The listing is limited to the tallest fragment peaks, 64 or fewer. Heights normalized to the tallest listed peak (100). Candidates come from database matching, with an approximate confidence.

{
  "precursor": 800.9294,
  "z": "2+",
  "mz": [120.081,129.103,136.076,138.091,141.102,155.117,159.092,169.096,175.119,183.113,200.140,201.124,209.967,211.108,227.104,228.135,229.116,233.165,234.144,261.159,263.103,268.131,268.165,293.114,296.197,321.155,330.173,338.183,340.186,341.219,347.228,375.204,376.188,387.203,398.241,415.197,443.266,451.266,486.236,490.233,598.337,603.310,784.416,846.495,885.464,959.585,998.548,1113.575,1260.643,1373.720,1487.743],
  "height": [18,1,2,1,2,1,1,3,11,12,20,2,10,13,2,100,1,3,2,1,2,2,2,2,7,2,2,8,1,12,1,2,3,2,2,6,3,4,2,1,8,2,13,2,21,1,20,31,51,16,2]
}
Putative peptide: INIFDLTWFLYR (99%)
Molecular formula: C80H113N17O18
Calculated mass: 1599.8449 Da
Explained intensity: 84%
Bonds covered: 10 of 11
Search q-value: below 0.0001
Protein match: Uncharacterized protein YydD (yydD, Q45598)
Location: 490-501
Residues whose order the peaks leave open: I1-N2
Ion assignments: imm(F) = 120.08, imm(Y) = 136.08, imm(W) = 159.09, y1 = 175.12, a2 = 200.14, internal-DL-28 = 201.12, b2-17 = 211.11, b2 = 228.14, internal-DL = 229.12, internal-IF-28 = 233.17, internal-IF = 261.16, internal-FD = 263.10, y2-17 = 321.16, y2 = 338.18, b3 = 341.22, internal-NIF = 375.20, internal-IFD = 376.19, y3 = 451.27, internal-NIFD = 490.23, y4 = 598.34, b5 = 603.31, y5 = 784.42, y6 = 885.46, y7 = 998.55, y8 = 1113.58, y9 = 1260.64, y10 = 1373.72

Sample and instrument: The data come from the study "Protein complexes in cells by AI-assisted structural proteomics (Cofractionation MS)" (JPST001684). Sample species: Bacillus subtilis subsp. subtilis str. 168. Sample conditions: strain: 168. Digestion of the proteins employed trypsin. The spectra were recorded on Q Exactive.